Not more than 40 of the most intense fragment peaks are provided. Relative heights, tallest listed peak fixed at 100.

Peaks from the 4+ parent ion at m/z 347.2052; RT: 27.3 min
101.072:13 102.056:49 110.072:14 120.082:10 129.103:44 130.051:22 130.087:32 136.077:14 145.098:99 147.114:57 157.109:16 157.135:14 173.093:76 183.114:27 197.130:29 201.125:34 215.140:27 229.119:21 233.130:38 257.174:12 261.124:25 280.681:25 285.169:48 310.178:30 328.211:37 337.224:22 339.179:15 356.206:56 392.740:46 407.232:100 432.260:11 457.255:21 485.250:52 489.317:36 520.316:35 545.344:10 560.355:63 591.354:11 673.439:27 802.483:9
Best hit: RQAEVELASRVK
Assignment confidence: 0.99
Modifications: none
Chemical formula: C58H104N20O19
Explained intensity: 54%
Bonds covered: 8 of 11
Species: Homo sapiens
Measured neutral mass: 1384.792 Da
Order not fixed by the main ion series: R1-Q2, S9-V11
Peak labels: {"imm. Q": 101.072, "imm. E": 102.056, "y1-H2O": 129.103, "y1-NH3": 130.087, "y1": 147.114, "EV-CO internal": 201.125, "EV internal": 229.119, "a2": 257.174, "y5^2": 280.681, "b2": 285.169, "a3": 328.211, "y6^2": 337.224, "b3-NH3": 339.179, "b3": 356.206, "y7-H2O^2": 392.740, "a4": 457.255, "b4": 485.250, "y4": 489.317, "y5": 560.355, "y6": 673.439, "y7": 802.483}

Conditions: This one is from Homo sapiens. Experimental condition: method: Q Exactive, LC-MS/MS. Digestion enzyme: trypsin. Precursors were fragmented using HCD.